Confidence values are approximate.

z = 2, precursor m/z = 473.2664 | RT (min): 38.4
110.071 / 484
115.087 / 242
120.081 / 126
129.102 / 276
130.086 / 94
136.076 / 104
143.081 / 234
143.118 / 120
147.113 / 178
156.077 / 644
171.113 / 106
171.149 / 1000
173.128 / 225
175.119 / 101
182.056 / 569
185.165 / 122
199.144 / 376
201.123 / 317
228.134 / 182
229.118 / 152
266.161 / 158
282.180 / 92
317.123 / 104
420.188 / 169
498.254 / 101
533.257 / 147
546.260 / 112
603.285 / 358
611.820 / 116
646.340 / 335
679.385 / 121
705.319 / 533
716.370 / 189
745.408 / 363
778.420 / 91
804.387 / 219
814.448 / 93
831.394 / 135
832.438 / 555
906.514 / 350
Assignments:
ion	m/z
y7	832.438
y6	745.408
y5	646.340
b2	201.123
y1-H2O	129.102
a2	173.128
y1	147.113
y4	533.257
y1-NH3	130.086
b3-H2O	282.180
Proposed sequence: LSVLQEEK
Conf.: 70%
Other contenders: ISVLQEEK (confidence 25%)
Precursor neutral mass: 944.518 Da

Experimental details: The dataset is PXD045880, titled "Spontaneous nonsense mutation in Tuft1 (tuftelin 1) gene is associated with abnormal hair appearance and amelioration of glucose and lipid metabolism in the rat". Origin (species): Rattus norvegicus. The study asks how a spontaneous nonsense mutation in the Tuft1 gene, found in the BXH6 recombinant inbred rat strain, affects glucose and lipid metabolism. Liver proteomes of four wild-type and four Tuft1 mutant BXH6 rats were compared by label-free DDA proteomics. Digestion protease: trypsin. The fragmentation method was HCD, and the measurements were made on Orbitrap Exploris 480.